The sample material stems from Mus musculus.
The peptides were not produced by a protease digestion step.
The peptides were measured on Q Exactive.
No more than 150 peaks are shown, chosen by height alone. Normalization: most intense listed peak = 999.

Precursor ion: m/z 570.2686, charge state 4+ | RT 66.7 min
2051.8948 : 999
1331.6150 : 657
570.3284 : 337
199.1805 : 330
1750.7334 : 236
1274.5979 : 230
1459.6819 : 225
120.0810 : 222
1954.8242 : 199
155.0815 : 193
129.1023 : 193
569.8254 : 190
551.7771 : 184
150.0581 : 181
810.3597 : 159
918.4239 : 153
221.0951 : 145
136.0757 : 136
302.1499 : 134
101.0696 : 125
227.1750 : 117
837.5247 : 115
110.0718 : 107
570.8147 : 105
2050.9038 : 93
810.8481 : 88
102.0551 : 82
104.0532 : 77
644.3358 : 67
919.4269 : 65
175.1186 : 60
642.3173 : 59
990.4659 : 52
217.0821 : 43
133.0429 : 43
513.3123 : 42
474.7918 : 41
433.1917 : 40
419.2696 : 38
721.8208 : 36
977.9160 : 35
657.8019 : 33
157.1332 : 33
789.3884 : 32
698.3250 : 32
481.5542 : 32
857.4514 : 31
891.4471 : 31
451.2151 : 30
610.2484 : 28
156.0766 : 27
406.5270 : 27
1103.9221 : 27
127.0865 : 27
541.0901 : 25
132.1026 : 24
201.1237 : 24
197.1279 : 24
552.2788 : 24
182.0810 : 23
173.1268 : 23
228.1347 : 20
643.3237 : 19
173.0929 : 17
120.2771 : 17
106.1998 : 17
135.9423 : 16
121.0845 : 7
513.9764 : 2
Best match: IIPGFMC[+57.0215]QGGDFTRHNGTGGR [99%]
Modified residues: carbamidomethylation on C7
Theoretical neutral mass: 2277.0531 Da
Error: -3.4 ppm
Matched intensity: 62%
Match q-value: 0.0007
Protein match: Peptidyl-prolyl cis-trans isomerase A (Ppia, P17742)
Protein's organism: Mus musculus
Measured neutral mass: 2277.045 Da
Order taken from the database: G4-F5, F12-R14, H15-G20
Fragment assignments:
m/z 101.0696: immonium Q
m/z 104.0532: immonium M
m/z 110.0718: immonium H
m/z 120.0810: immonium F
m/z 121.0845: immonium F 13C
m/z 127.0865: int. PG-CO
m/z 133.0429: immonium C(cam)
m/z 155.0815: int. PG
m/z 175.1186: y1
m/z 199.1805: a2
m/z 227.1750: b2
m/z 302.1499: int. PGF
m/z 406.5270: y11+++
m/z 433.1917: int. PGFM
m/z 551.7771: y10++
m/z 552.2788: y10++ 13C
m/z 657.8019: y13-NH3++
m/z 698.3250: y7
m/z 721.8208: y14-NH3++
m/z 810.3597: y15++
m/z 977.9160: y18++
m/z 1274.5979: y12
m/z 1331.6150: y13
m/z 1459.6819: y14
m/z 1750.7334: y16
m/z 1954.8242: y18
m/z 2051.8948: y19